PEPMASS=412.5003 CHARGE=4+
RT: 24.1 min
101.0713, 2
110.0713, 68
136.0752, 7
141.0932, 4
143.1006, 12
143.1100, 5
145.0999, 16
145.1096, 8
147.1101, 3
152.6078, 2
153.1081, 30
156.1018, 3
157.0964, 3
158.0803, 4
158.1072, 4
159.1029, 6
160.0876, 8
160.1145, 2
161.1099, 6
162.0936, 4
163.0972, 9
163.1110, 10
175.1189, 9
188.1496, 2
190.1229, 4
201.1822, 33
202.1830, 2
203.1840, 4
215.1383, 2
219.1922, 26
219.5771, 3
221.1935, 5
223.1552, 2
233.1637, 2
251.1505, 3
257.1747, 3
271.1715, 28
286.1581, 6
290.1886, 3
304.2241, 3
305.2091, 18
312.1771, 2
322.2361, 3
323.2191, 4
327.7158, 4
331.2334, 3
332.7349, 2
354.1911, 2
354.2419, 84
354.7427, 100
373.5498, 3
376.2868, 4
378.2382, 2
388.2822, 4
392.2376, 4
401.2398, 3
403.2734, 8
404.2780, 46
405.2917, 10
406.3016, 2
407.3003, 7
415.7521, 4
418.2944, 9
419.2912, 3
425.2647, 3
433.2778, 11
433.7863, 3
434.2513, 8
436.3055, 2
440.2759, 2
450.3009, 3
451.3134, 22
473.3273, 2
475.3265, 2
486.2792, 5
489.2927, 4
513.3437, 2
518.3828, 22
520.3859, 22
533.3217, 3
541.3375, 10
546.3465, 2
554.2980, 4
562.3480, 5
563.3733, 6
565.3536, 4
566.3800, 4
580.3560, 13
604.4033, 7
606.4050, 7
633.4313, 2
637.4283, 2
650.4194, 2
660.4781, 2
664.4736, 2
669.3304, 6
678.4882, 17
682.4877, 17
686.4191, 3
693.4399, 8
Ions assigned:
imm. Q: 101.0713
imm. H: 110.0713
y1: 175.1189
y2: 312.1771
y3: 425.2647
b1: 433.2778
y4: 554.2980
y5: 669.3304
Interpretation: (itraq8)-QK(itraq8)LDELHR (90%)
Molecular formula: C58[13C]14H123N21[15N]2O20
Precursor mass error: -0.3 ppm
Bonds covered: 6 of 7
Species: Penaeus vannamei
Stretches of unproven order: K2-L3

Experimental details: The sample comes from Penaeus vannamei. Sample details: material: hepatopancreas; treatment: white spot syndrome virus infection; time: 12 h post infection. Proteolysis was carried out with trypsin. Measured on Q Exactive HF.